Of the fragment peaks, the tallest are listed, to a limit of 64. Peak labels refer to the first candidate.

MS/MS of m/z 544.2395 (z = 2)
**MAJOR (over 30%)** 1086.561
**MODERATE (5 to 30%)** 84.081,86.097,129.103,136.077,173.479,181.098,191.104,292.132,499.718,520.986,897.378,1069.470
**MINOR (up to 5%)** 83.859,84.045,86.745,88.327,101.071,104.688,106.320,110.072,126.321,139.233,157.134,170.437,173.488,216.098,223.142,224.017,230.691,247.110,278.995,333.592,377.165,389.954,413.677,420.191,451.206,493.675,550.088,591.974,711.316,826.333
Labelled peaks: 191.104 [y2]; 377.165 [y4]; 292.132 [b2]; 420.191 [b3]; 711.316 [b5]; 826.333 [b6]; 897.378 [b7]; 84.045 [Q-NH3 immonium]; 101.071 [Q immonium]; 136.077 [Y immonium]
Match: YQQYQDATA, probability 99%
PTMs: none; Chemical formula: C47H66N12O18; Calculated mass: 1086.4618 Da; Mass error: +2.4 ppm; Intensity explained: 21%; Precursor neutral mass: 1086.464 Da

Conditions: organism=Homo sapiens. Sample conditions: run type: fraction series; strain: SK-N-MC expressing HLA-A*02:01; material: cells; health: Ewing sarcoma; treatment: untreated; extract: HLA class I peptides (bb7.2 immunoprecipitation); fraction: 9. Prep note: protease digestion skipped. Spectra were acquired on Orbitrap Fusion.